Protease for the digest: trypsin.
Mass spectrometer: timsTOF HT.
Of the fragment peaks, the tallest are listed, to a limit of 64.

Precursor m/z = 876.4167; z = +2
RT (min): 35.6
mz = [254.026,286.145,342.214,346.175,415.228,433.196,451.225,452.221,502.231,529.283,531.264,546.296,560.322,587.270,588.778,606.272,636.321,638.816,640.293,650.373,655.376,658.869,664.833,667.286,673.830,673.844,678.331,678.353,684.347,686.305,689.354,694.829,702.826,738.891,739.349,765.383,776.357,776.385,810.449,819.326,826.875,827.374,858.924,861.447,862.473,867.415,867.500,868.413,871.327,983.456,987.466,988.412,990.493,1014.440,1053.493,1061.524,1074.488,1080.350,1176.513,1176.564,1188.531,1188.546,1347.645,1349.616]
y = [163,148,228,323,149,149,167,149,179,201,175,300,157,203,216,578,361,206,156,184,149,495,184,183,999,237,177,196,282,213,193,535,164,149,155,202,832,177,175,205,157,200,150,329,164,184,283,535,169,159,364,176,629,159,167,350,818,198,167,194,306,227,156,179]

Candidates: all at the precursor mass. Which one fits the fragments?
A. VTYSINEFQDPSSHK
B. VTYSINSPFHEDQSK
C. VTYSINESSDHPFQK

B, i.e. VTYSINSPFHEDQSK. b and y ions matched: 7 for A, 10 for B and 7 for C.

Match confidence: very high, 99%
Peak identities: 346.175 -> b3-H2O; 451.225 -> b4; 546.296 -> b5-H2O; 606.272 -> y5; 678.353 -> b6; 686.305 -> y12-NH3++; 694.829 -> y12++; 765.383 -> b7; 776.357 -> y13++; 826.875 -> y14++; 827.374 -> y14++ 13C; 867.415 -> p-H2O++; 987.466 -> y8; 1074.488 -> y9; 1188.531 -> y10